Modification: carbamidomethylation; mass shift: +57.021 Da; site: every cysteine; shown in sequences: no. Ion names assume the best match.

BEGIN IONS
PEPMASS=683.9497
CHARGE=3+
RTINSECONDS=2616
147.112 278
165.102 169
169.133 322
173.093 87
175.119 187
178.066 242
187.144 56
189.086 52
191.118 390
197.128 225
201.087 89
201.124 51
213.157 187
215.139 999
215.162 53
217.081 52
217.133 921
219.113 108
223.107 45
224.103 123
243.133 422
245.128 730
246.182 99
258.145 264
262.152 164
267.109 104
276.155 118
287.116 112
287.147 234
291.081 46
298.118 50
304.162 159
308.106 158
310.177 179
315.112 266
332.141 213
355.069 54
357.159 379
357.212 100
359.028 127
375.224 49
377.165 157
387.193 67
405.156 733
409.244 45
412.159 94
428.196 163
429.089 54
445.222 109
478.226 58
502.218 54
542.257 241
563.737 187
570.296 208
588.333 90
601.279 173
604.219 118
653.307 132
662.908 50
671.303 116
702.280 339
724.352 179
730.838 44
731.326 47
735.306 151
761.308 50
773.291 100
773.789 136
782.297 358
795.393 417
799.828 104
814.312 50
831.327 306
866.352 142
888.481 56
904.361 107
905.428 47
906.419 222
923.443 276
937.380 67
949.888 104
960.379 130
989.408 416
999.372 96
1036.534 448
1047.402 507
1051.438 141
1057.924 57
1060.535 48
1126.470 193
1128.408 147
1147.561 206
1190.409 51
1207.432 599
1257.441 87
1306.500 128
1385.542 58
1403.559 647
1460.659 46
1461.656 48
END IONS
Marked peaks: 147.11 [y1 +K], 276.16 [y2 +E], 542.26 [y4 +HE], 671.30 [y5 +E], 831.33 [y6 +C], 960.38 [y7 +E], 1047.40 [y8 +S], 1207.43 [y9 +C], 604.22 [y9++], 1306.50 [y10 +V], 1403.56 [y11 +P], 702.28 [y11++], 782.30 [y12++ +C], 904.36 [y14++ +PF], 243.13 [b2 +LE], 258.15 [y2-H2O], 1190.41 [y9-NH3], 1385.54 [y11-H2O], 773.29 [y12-H2O++], 773.79 [y12-NH3++], 215.14 [a2], 357.16 [int(CPV)], 405.16 [int(PFC)], 601.28 [int(PFCPV)], 761.31 [int(PFCPVC)]
First choice: LEPFCPVCSECEHEEK (99%)
Modifications: only the fixed ones
Elemental formula: C85H128N22O31S3
Precursor error: -0.3 ppm
Bond coverage: 12 of 15
Source protein: C1q domain-containing protein (DPMN_192722, A0A9D4BH43)
Protein's organism: Dreissena polymorpha
Measured neutral mass: 2048.827 Da

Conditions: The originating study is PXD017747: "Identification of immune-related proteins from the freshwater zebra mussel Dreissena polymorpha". Sample organism: Dreissena polymorpha. Hemolymph centrifuged into hemocytes (Tri-reagent extraction) and plasma (acetone precipitation); short SDS-PAGE migration, single band, trypsin digestion; nanoLC C18 90 min gradient, Q Exactive HF data-dependent Top20, spectral counting. The peptides result from digestion with trypsin. Mass spectrometer: Q Exactive HF.